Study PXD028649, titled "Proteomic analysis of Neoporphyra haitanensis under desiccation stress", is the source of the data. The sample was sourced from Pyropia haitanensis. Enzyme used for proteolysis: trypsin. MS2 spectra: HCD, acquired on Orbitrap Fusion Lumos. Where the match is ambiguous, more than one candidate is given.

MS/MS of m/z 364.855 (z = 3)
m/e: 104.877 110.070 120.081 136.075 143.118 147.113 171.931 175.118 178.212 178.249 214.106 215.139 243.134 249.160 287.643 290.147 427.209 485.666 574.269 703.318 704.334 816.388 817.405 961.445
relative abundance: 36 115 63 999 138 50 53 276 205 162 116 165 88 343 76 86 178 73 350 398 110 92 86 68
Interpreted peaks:
175.12: y1
290.15: y2
427.21: y3
214.11: y3(2+)
574.27: y4
287.64: y4(2+)
703.32: y5
816.39: y6
961.45: y7-18
249.16: a2
215.14: int(LE-28)
243.13: int(LE)
110.07: immonium H
120.08: immonium F
136.08: immonium Y
ID: LYLEFHDR
Confidence in the match: confident
Not ruled out: n/a
Calculated monoisotopic mass: 1091.5400 Da
Matched intensity: 79%
From protein: Uncharacterized protein (I4F81_007265, A0ACC3C347)
Position in protein: 441-448